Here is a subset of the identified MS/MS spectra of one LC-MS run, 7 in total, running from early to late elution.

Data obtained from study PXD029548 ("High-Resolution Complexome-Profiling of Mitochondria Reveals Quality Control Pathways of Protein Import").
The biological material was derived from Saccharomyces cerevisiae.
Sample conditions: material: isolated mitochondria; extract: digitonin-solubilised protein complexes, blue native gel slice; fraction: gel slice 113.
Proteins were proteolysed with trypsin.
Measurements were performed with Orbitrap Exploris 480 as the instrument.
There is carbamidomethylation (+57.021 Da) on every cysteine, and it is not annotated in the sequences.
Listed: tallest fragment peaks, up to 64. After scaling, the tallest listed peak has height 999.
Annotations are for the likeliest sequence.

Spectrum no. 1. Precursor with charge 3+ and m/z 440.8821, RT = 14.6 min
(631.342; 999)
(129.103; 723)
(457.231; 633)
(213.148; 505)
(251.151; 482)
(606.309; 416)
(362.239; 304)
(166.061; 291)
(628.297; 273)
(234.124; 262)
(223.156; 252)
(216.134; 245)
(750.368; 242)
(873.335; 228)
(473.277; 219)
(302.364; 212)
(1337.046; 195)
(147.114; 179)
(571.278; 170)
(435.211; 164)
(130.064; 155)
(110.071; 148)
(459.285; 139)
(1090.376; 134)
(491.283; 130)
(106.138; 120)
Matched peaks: y1 = 147.114, y3 = 362.239, y4 = 491.283, y5 = 606.309, y7 = 750.368, b3 = 457.231, b4 = 571.278, b5 = 628.297, y1-H2O = 129.103, y4-H2O = 473.277, p-NH3+++ = 435.211
ID: RWNNGSDESKK, probability 0.99
Mods: none | Precursor error: +2.0 ppm | Observed mass: 1319.624 Da

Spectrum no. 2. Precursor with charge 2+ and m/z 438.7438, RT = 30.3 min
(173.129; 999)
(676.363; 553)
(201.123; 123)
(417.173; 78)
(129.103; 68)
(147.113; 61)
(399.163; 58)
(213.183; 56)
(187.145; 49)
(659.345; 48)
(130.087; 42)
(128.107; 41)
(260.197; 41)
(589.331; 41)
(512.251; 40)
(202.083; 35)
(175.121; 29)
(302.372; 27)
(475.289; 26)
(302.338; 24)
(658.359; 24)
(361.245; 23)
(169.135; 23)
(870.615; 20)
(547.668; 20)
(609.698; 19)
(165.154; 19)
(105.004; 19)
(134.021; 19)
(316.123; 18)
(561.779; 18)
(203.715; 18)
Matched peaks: y1 = 147.113, y2 = 260.197, y3 = 361.245, y4 = 475.289, y5 = 589.331, y6 = 676.363, b2 = 201.123, y1-H2O = 129.103, y1-NH3 = 130.087, y6-H2O = 658.359, a2 = 173.129, int SN = 202.083, int SNNT = 417.173
ID: SLSNNTLK, probability 0.99
Mods: none | Precursor error: +2.1 ppm | Observed mass: 875.473 Da

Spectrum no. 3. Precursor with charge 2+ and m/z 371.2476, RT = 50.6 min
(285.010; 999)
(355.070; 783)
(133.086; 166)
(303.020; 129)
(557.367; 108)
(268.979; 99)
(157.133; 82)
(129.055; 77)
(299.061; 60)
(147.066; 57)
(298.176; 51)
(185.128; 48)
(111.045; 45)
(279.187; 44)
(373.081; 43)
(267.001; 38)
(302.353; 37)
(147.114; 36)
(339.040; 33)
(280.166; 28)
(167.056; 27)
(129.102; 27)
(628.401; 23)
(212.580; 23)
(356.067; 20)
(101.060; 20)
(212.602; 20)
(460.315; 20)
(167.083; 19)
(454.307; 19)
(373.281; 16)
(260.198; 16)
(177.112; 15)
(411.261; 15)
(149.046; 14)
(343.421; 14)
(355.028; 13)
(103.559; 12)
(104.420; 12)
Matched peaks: y1 = 147.114, y2 = 260.198, y3 = 373.281, y4 = 460.315, y5 = 557.367, y5++ = 279.187, y6 = 628.401, b2 = 185.128, y1-H2O = 129.102, a2 = 157.133
ID: IAPSLIK, probability 0.90
Mods: none | Precursor error: +1.4 ppm | Observed mass: 740.481 Da

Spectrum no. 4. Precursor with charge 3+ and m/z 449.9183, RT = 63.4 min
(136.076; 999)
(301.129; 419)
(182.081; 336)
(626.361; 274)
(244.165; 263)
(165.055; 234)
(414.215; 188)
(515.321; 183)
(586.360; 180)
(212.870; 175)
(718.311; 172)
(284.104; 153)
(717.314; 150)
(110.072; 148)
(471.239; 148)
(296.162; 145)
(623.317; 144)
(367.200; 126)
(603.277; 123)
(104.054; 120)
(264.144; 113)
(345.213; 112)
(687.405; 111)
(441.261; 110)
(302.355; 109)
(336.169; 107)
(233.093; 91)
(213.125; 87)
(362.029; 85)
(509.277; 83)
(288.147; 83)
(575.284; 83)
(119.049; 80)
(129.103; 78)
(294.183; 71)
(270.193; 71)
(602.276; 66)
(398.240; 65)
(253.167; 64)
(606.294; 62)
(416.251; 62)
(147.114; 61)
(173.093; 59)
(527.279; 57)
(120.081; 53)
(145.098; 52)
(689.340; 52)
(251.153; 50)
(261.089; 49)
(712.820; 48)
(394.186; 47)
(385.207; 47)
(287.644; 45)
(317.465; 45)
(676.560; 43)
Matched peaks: y1 = 147.114, y2 = 294.183, y4 = 509.277, y5 = 623.317, b2 = 270.193, b5 = 626.361, y1-H2O = 129.103, y5-NH3 = 606.294, b2-NH3 = 253.167, F immonium = 120.081
ID: IRLQDVNSQFK, probability 0.90
Mods: none | Precursor error: +1.8 ppm | Observed mass: 1346.733 Da

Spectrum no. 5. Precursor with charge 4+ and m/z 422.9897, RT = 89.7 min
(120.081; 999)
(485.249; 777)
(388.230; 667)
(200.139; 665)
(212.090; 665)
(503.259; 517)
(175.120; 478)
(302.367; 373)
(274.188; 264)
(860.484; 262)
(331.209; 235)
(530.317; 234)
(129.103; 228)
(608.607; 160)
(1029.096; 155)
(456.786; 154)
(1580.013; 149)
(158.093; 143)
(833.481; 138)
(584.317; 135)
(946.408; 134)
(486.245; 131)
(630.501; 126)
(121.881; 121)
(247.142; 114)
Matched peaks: y1 = 175.120, y2 = 274.188, y3 = 331.209, y4 = 388.230, y5 = 503.259, y1-NH3 = 158.093, y5-H2O = 485.249, y6-H2O = 584.317, a2 = 200.139, F immonium = 120.081
ID: NLKDKLEVFVDGGVR, probability 0.90
Mods: none | Precursor error: +2.3 ppm | Observed mass: 1687.930 Da

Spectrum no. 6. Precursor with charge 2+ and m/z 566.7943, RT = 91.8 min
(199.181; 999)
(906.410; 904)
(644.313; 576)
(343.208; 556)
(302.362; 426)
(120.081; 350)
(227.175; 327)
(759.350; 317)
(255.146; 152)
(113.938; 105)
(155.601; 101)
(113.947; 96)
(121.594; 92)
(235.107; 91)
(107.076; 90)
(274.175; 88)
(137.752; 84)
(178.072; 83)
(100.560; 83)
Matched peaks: y3 = 343.208, y5 = 644.313, y6 = 759.350, y7 = 906.410, b2 = 227.175, y2-NH3 = 255.146, a2 = 199.181, F immonium = 120.081
ID: IIFDWDAPR, probability 0.99
Mods: none | Precursor error: +2.4 ppm | Observed mass: 1131.574 Da

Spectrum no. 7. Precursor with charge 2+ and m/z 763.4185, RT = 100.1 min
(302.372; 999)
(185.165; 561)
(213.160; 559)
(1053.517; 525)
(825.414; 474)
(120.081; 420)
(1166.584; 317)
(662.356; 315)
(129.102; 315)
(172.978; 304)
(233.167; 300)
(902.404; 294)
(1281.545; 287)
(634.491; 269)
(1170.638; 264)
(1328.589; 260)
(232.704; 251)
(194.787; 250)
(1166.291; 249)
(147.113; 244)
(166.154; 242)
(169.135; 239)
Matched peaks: y1 = 147.113, y7 = 662.356, y8 = 825.414, y10 = 1053.517, y11 = 1166.584, b2 = 213.160, y1-H2O = 129.102, a2 = 185.165, F immonium = 120.081
ID: IVFIDLYNGSSGLK, probability 0.90
Mods: none | Precursor error: +2.4 ppm | Observed mass: 1524.822 Da